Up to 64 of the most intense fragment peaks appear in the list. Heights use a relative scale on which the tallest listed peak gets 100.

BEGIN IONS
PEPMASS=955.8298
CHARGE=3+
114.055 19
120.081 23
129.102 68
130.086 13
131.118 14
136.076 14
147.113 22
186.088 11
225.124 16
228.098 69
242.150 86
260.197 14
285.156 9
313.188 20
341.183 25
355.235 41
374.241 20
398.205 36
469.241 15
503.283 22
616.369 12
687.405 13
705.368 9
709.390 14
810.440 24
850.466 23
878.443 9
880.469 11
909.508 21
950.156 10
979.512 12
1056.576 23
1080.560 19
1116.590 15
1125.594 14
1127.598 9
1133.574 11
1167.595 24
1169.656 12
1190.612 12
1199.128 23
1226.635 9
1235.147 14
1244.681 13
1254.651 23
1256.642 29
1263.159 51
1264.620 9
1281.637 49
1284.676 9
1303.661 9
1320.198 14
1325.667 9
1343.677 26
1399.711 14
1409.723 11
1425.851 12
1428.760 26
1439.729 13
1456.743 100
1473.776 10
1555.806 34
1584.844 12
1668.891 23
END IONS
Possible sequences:
- (+42.01)-ANLGAFQNRLESIKNSTEYAIENLK, almost certain
Chemical formula: C125H201N35O42 | Calculated monoisotopic mass: 2864.4668 Da | Intensity explained: 63% | Backbone bonds with an ion: 20 of 24 | Neutral mass: 2864.468 Da | Residues the ladder does not order: F6-L10
Identified fragments: [(147.113, "y_1"), (260.197, "y_2"), (374.241, "y_3"), (503.283, "y_4"), (616.369, "y_5"), (687.405, "y_6"), (850.466, "y_7"), (979.512, "y_8"), (1080.560, "y_9"), (1167.595, "y_10"), (1281.637, "y_11"), (1409.723, "y_12"), (705.368, "y_12²⁺"), (1199.128, "y_20²⁺"), (1263.159, "y_22²⁺"), (114.055, "b_1"), (228.098, "b_2"), (341.183, "b_3"), (398.205, "b_4"), (469.241, "b_5"), (1127.598, "b_10"), (1256.642, "b_11"), (1343.677, "b_12"), (1584.844, "b_14"), (1303.661, "b_23²⁺"), (129.102, "y_1-H2O"), (130.086, "y_1-NH3"), (1264.620, "y_11-NH3"), (1190.612, "y_20-NH3²⁺"), (1254.651, "y_22-NH3²⁺"), (1325.667, "b_12-H2O"), (1439.729, "b_13-NH3"), (313.188, "a_3"), (950.156, "precursor-NH3³⁺"), (242.150, "internal-LGA"), (285.156, "internal-NLG"), (120.081, "imm F"), (136.076, "imm Y")]

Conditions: The biological source of the sample is Borreliella burgdorferi. The sample: run type: fraction series; strain: B31-5A4; extract: total proteome, high pH reversed-phase fractionation; fraction: fraction 11.